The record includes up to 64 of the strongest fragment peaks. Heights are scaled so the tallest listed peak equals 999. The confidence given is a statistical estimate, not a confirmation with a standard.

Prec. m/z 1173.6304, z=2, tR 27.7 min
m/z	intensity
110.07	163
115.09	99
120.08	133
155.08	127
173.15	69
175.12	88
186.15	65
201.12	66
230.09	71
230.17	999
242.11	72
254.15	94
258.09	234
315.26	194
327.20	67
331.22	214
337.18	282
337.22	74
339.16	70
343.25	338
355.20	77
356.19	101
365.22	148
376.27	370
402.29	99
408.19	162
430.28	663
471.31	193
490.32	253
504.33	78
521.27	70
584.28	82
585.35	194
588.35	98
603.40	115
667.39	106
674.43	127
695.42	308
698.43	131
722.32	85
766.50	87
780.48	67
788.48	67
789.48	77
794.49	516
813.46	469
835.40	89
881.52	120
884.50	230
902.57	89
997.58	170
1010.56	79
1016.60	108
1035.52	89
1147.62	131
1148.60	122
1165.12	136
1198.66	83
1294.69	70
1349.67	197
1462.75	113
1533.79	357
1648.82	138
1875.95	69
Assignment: (tmt)-LQNLDALSNLTVLSMQSNR, probability 99%
PTMs: a TMT 6/10/11-plex tag on the N-terminus
Calculated mass: 2345.2576 Da
Precursor mass error: -4.8 ppm
Intensity explained: 43%
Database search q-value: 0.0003
Residues whose order the peaks leave open: S8-N9, T11-V12, S14-N18
Peak labels: 175.12 y_1, 230.17 tag ion, 315.26 a_1, 343.25 b_1, 356.19 internal QNL, 471.31 b_2, 585.35 b_3, 698.43 b_4, 722.32 y_6, 813.46 b_5, 835.40 y_7, 884.50 b_6, 997.58 b_7, 1035.52 y_9, 1148.60 y_10, 1165.12 p-NH3 2+, 1198.66 b_9, 1349.67 y_12, 1462.75 y_13, 1533.79 y_14, 1648.82 y_15, 1875.95 y_17

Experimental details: The proteins underwent trypsin digestion. MS2 fragmentation method: HCD.